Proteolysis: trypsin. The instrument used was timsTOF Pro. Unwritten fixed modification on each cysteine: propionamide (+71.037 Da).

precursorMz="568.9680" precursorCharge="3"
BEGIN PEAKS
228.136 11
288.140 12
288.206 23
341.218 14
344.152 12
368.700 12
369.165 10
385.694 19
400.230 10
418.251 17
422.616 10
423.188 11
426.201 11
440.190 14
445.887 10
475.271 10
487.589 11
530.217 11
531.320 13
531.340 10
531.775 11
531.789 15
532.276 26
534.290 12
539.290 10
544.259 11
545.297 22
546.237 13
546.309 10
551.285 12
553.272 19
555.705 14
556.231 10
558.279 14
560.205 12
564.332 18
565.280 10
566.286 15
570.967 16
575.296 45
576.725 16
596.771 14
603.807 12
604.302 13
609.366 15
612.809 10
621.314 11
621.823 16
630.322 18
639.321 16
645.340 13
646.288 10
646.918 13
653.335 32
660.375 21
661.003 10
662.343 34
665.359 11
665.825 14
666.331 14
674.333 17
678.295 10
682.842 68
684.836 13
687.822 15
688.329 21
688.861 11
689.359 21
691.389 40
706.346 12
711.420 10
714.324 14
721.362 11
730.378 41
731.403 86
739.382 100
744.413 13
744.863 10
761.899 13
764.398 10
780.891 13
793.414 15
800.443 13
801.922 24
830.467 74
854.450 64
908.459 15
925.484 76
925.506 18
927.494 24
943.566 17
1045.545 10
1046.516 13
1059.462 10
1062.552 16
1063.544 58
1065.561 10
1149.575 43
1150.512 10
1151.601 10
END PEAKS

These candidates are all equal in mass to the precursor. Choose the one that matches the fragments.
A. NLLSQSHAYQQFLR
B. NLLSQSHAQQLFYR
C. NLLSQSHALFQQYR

NLLSQSHAYQQFLR, candidate A.

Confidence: near certain
Assignments:
  228.136 b2
  288.206 y2
  341.218 b3
  418.251 y3-NH3
  440.190 internal SQSH
  531.775 y8++
  539.290 b5-NH3
  546.309 y4-NH3
  566.286 y9-H2O++
  575.296 y9++
  630.322 y10-H2O++
  639.321 y10++
  674.333 y11-NH3++
  682.842 y11++
  691.389 y5
  730.378 y12-H2O++
  739.382 y12++
  854.450 y6
  908.459 y7-NH3
  925.484 y7
  1062.552 y8
  1149.575 y9